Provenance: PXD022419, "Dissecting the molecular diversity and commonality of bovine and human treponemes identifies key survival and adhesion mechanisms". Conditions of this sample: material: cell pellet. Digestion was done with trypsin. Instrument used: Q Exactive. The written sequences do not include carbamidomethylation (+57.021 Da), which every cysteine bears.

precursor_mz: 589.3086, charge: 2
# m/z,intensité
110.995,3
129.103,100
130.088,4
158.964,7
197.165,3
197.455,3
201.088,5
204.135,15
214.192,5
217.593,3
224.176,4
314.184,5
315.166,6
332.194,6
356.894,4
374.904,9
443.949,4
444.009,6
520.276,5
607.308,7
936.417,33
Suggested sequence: KLAEESSTQGK (near certain)
PTMs: none; Molecular formula: C48H84N14O20; Mass error: +3.4 ppm; Intensity explained: 80%
Peak labels: 129.103 -> y1-18, 936.417 -> y9, 204.135 -> y2, 607.308 -> y6, 332.194 -> y3, 315.166 -> y3-17, 314.184 -> y3-18, 520.276 -> y5, 214.192 -> a2, 224.176 -> b2-18, 130.088 -> y1-17